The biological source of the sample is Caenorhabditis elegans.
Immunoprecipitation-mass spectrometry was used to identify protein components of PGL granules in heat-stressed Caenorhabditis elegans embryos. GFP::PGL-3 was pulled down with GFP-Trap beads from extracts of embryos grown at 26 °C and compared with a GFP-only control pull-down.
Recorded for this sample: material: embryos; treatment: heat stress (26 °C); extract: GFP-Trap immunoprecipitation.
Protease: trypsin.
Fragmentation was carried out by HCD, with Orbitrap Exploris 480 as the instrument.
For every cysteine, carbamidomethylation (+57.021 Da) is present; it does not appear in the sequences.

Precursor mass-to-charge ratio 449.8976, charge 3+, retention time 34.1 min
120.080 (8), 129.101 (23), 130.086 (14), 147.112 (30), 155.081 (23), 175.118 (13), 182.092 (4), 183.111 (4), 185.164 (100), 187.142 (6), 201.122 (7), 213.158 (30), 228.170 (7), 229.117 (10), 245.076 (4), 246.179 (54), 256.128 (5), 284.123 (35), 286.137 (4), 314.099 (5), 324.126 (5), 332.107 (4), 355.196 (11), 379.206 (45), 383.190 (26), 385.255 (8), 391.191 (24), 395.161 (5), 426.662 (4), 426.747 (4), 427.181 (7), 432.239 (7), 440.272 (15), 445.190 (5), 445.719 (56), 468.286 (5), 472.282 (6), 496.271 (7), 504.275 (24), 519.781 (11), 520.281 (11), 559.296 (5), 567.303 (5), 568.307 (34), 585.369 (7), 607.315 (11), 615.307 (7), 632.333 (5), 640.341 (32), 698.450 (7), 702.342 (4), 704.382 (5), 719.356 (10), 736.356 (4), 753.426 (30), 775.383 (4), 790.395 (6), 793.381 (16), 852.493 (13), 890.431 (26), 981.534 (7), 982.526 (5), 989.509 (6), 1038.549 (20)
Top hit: IDESIASQLSER
Estimated probability: 0.90
PTMs: none | Chemical formula: C55H94N16O23 | Calculated mass: 1346.6678 Da | Precursor mass error: +2.4 ppm | Matched intensity: 13% | Bond coverage: 8 of 11 | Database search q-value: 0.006 | Organism: Caenorhabditis elegans
Labelled peaks:
y1: 175.12
y3: 391.19
y4: 504.28
y5: 632.33
y6: 719.36
y7: 790.40
b2: 229.12
b4: 445.19
y5-17: 615.31
y6-17: 702.34
b4-18: 427.18
a2: 201.12